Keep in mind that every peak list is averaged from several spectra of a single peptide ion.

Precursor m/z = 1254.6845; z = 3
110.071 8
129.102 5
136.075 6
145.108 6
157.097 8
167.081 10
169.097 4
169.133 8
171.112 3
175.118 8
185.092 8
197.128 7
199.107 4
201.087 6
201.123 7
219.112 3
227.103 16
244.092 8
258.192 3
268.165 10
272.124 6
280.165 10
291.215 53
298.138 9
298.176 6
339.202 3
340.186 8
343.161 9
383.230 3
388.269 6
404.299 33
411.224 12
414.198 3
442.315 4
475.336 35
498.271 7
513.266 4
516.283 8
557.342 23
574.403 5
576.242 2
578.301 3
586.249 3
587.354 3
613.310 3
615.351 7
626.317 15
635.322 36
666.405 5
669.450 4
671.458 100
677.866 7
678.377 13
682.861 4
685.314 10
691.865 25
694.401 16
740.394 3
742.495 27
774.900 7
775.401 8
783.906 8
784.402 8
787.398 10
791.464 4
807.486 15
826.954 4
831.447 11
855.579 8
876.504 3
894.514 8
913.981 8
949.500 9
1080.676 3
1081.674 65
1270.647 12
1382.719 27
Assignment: [iTRAQ4plex]-IIADHLSC[Carbamidomethyl]TNIPSIFAVGDVAENVPELAPVAIK[iTRAQ4plex] [high]
Modifications: an iTRAQ 4-plex tag on the N-terminus, carbamidomethylation on C8 and an iTRAQ 4-plex tag on K33; Formula: C164[13C]6H277N41[15N]2O50S; Bonds covered: 21 of 32
Fragment matches: [(110.071, "Imm-H"), (129.102, "int. VG-CO"), (145.108, "tag ion"), (157.097, "int. VG"), (167.081, "int. PS-H2O"), (169.097, "int. AP"), (169.133, "int. VP-CO"), (171.112, "int. AV"), (185.092, "int. PS"), (197.128, "int. VP"), (199.107, "int. PE-CO"), (201.087, "int. AE"), (201.123, "int. LS"), (219.112, "int. FA"), (227.103, "int. PE"), (244.092, "int. EN"), (258.192, "b1"), (268.165, "int. APV"), (272.124, "int. VGD"), (280.165, "int. IPS-H2O"), (291.215, "y1"), (298.176, "int. IPS"), (339.202, "int. APVA"), (340.186, "int. PEL"), (343.161, "int. ENV"), (404.299, "y2"), (411.224, "int. PELA"), (414.198, "int. VAEN"), (442.315, "b3"), (475.336, "y3"), (516.283, "int. PSIFA"), (557.342, "b4"), (574.403, "y4"), (578.301, "b9++"), (615.351, "int. PSIFAV"), (626.317, "b10-H2O++"), (635.322, "b10++"), (666.405, "a5"), (671.458, "y5"), (682.861, "b11-H2O++"), (691.865, "b11++"), (694.401, "b5"), (740.394, "b12++"), (742.495, "y6"), (774.900, "b13-H2O++"), (775.401, "b13-NH3++"), (783.906, "b13++"), (784.402, "b13++ 13C"), (807.486, "b6"), (831.447, "b14-H2O++"), (855.579, "y7"), (876.504, "b7-H2O"), (894.514, "b7"), (913.981, "b15++"), (949.500, "b16++"), (1081.674, "y9"), (1382.719, "b11")]

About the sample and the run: The sample derives from Plasmodium falciparum. The fragmentation method was HCD.